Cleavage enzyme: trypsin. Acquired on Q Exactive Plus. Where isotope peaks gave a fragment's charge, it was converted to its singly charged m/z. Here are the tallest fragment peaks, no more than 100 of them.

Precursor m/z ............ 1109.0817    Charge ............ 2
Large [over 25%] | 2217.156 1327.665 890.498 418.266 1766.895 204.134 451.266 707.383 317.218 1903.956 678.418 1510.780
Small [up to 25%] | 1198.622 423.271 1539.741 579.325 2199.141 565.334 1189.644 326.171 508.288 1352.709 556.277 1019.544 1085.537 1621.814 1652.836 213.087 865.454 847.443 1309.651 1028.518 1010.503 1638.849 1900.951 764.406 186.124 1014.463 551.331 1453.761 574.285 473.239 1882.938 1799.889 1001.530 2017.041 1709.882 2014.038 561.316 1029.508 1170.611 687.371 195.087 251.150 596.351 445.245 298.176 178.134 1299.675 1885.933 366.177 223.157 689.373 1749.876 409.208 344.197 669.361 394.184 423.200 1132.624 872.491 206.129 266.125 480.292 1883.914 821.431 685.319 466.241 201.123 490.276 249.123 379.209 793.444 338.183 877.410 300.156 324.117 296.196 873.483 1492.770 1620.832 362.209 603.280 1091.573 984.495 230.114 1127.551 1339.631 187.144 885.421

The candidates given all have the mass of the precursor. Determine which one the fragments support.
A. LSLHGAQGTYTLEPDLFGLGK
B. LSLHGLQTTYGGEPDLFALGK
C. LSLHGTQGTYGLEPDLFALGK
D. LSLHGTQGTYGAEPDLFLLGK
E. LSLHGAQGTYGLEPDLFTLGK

Selected: E, LSLHGAQGTYGLEPDLFTLGK.

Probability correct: 99%
Ion assignments:
prec: 2217.156
b13: 1327.665
y8: 890.498
y4: 418.266
y17: 1766.895
y2: 204.134
b4: 451.266
b7: 707.383
y3: 317.218
y18: 1903.956
y6: 678.418
y14: 1510.780
b12: 1198.622
a4: 423.271
b15: 1539.741
b6: 579.325
y5: 565.334
y11: 1189.644
internal PDL: 326.171
b5: 508.288
y12: 1352.709
y9: 1019.544
b11: 1085.537
y15-NH3: 1621.814
b16: 1652.836
internal PD: 213.087
b9: 865.454
b9-H2O: 847.443
b13-H2O: 1309.651
b10: 1028.518
b10-H2O: 1010.503
y15: 1638.849
b18: 1900.951
b8: 764.406
y2-H2O: 186.124
a6: 551.331
y13: 1453.761
internal PDLFT: 574.285
internal PDLF: 473.239
b18-H2O: 1882.938
b17: 1799.889
y9-H2O: 1001.530
y19: 2017.041
y16: 1709.882
b19: 2014.038
b6-H2O: 561.316
internal PDLFTL: 687.371
internal HG: 195.087
internal LH: 251.150
a13: 1299.675
y18-H2O: 1885.933
internal LH-CO: 223.157
b7-H2O: 689.373
y17-NH3: 1749.876
internal LFT-H2O: 344.197
internal HGAQ: 394.184
y10: 1132.624
y8-H2O: 872.491
internal HGA: 266.125
a5: 480.292
b18-NH3: 1883.914
b2: 201.123
b5-H2O: 490.276
internal FT: 249.123
internal LHGA: 379.209
y7: 793.444
internal SLH: 338.183
internal GLE: 300.156
b3-H2O: 296.196
y14-H2O: 1492.770
y15-H2O: 1620.832
internal LFT: 362.209